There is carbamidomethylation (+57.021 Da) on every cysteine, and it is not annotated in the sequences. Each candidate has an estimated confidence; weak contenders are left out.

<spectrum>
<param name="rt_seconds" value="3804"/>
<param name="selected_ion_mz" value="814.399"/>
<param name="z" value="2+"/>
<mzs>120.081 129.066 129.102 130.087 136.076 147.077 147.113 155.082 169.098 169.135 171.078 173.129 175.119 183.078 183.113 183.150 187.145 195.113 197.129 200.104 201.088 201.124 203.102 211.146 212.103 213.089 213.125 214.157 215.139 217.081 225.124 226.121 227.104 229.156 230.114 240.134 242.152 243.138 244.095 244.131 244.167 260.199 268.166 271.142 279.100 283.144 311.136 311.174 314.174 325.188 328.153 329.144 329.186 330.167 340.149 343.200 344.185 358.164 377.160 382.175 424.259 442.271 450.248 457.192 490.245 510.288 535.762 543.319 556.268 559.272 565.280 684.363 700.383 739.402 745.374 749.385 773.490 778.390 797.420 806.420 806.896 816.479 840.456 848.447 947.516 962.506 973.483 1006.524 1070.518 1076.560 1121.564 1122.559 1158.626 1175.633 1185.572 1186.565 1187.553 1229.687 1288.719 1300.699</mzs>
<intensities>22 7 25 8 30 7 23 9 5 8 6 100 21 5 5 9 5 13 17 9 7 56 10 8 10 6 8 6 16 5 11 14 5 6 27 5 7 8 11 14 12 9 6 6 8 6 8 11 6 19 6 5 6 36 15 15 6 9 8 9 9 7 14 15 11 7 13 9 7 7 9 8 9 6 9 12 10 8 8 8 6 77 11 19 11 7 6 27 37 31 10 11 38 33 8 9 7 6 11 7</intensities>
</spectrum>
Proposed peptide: SIELDPSM(+15.99)TQSYIK (near certain)
PTMs: oxidation on M8
Formula: C70H114N16O26S
Explained intensity: 30%
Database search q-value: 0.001
Neutral mass: 1626.783 Da
Order not shown by the fragments: S1-I2, L4-D5, P6-M8, T9-Q10, S11-Y12
Peak assignments: y1-H2O (129.102); y1-NH3 (130.087); imm. Y (136.076); y1 (147.113); a2 (173.129); b2-H2O (183.113); b2 (201.124); y2 (260.199); b3 (330.167); int ELD-H2O (340.149); int ELD (358.164); y4 (510.288); y9^2 (535.762); y6 (739.402); y9-CH4SO (1006.524); y9 (1070.518)

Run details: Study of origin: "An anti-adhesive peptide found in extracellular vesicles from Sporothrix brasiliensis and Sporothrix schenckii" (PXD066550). Origin (species): Sporothrix sp. The sample was digested using trypsin. Acquisition details: instrument Orbitrap Exploris 480, fragmentation HCD.